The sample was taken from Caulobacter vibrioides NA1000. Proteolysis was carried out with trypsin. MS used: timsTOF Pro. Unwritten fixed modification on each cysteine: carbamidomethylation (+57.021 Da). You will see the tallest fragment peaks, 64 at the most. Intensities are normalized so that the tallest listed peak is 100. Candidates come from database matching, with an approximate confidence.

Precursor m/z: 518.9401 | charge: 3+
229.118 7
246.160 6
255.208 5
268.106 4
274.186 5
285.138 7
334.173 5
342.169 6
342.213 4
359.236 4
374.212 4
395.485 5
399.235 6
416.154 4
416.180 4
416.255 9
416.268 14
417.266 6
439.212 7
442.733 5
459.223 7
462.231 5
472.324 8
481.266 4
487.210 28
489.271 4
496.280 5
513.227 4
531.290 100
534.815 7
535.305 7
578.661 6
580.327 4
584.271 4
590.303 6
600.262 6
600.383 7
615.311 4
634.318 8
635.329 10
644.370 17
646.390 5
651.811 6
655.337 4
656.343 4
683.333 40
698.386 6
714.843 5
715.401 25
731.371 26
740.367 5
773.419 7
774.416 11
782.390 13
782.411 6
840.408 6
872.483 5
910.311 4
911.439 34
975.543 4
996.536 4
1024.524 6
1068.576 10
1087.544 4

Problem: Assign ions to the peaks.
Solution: 229.118 = internal VE, 246.160 = y2, 342.169 = b6²⁺, 342.213 = y3-NH3, 359.236 = y3, 399.235 = y4-NH3, 416.268 = y4, 487.210 = b4, 513.227 = internal MFHP, 531.290 = y5, 534.815 = y10²⁺, 584.271 = b5, 644.370 = y6, 655.337 = b12²⁺, 683.333 = b6, 773.419 = y7, 782.411 = b7, 872.483 = y8, 911.439 = b8, 996.536 = a9, 1024.524 = b9

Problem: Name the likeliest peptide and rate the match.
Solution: AMFHPVVEIDGIAR
Certainty: 0.99

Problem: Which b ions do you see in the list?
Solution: b4, b5, b6, b7, b8, b9 and b12.

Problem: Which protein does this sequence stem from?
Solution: NAD-specific glutamate dehydrogenase GdhZ (gdhZ, A0A0H3C571), residues 118 to 131.

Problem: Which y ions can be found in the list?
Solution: y2, y3, y4, y5, y6, y7, y8 and y10.

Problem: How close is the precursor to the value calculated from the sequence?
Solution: The calculated value is m/z 518.9414, and the resulting error is -2.5 ppm.